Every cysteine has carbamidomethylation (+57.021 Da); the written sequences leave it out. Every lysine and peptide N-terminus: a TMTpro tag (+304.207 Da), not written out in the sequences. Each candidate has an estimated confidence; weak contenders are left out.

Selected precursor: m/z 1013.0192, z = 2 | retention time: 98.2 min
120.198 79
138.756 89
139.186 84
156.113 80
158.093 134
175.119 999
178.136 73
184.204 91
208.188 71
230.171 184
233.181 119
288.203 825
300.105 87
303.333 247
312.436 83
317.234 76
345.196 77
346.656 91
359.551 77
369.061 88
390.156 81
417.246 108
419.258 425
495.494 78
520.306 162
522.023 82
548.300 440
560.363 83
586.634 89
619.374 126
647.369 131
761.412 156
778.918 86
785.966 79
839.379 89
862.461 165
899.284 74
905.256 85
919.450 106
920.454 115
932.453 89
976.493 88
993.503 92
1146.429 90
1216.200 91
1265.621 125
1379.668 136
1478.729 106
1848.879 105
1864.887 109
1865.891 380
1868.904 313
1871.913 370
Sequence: NEVNTMLGQSTEELR, very high, 99%
Calculated mass: 2024.0169 Da; Intensity explained: 47%; Bond coverage: 10 of 14; Neutral mass: 2024.024 Da
Fragment ions:
175.12 → y_1
288.20 → y_2
548.30 → b_2
419.26 → b_1
862.46 → b_5
520.31 → a_2
761.41 → b_4
158.09 → y_1-17
647.37 → b_3
619.37 → a_3
920.45 → y_8 13C
417.25 → y_3
919.45 → y_8
993.50 → b_6

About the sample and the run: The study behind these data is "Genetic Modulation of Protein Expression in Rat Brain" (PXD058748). The sample material stems from Rattus norvegicus. Recorded for this sample: material: whole brain. Protease used: trypsin. Setup: Orbitrap Fusion, HCD.